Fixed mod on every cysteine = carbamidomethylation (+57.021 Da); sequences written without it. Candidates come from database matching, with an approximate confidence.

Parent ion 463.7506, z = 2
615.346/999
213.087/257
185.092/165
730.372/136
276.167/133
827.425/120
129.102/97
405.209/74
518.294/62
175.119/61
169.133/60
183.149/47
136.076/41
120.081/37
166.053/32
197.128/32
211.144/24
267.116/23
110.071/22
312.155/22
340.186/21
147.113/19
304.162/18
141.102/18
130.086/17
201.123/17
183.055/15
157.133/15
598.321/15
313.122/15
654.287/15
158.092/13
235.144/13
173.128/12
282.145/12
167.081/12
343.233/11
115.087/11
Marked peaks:
175.119,y1 +R
276.167,y2 +T
405.209,y3 +E
518.294,y4 +I
615.346,y5 +P
730.372,y6 +D
827.425,y7 +P
197.128,b2 +VP
312.155,b3 +D
158.092,y1-NH3
598.321,y5-NH3
169.133,a2
183.149,PI-CO internal
185.092,PD-CO internal
211.144,PI internal
213.087,PD internal
340.186,PIE internal
Proposed sequence: VPDPIETR (prob. 99%)
Theoretical neutral mass: 925.4869 Da; Error: -0.3 ppm; Share of listed intensity explained: 83%; Measured neutral mass: 925.487 Da; Residues the ladder does not order: none

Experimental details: The study's record names Spodoptera frugiperda and Trichoplusia ni. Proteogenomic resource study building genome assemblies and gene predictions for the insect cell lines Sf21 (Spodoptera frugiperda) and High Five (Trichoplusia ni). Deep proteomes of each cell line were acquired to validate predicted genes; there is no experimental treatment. Experimental condition: strain: Sf21; material: cells; extract: tryptic peptides, high pH reversed-phase prefractionated; method: MaxQuant Andromeda peak list, HCD FTMS. Digestion enzyme: trypsin. The software merged each recognised isotope cluster into one peak at charge 1.